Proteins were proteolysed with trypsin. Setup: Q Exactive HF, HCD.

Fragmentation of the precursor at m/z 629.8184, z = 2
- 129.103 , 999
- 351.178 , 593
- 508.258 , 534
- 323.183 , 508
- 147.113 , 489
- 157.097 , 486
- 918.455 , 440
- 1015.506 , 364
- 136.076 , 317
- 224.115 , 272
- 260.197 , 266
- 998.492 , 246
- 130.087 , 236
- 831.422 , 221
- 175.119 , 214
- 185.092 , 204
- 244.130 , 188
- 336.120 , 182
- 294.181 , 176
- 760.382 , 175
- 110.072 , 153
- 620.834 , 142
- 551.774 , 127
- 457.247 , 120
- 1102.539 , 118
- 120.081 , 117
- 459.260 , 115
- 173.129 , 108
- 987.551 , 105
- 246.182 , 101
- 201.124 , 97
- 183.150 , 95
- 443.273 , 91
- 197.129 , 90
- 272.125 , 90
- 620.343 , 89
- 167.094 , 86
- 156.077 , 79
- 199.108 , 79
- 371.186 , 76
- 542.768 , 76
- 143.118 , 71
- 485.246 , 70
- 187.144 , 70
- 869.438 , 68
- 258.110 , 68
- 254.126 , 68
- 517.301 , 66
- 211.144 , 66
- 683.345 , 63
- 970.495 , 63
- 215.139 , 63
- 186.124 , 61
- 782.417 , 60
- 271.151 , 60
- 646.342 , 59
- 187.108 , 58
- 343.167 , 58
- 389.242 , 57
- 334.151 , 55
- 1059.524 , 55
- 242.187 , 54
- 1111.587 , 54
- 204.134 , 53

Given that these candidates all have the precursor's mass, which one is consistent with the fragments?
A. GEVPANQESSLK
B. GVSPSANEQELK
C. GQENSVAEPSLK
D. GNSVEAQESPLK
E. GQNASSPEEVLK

Selected: B, GVSPSANEQELK.

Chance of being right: 99%
Identified fragments:
147.11  y1
260.20  y2
389.24  y3
517.30  y4
646.34  y5
760.38  y6
831.42  y7
918.46  y8
1015.51  y9
508.26  y9++
1102.54  y10
551.77  y10++
157.10  b2
244.13  b3
130.09  y1-NH3
242.19  y2-H2O
542.77  y10-H2O++
129.10  a2
185.09  int. SP
187.11  int. VS
258.11  int. EQ
272.13  int. SPS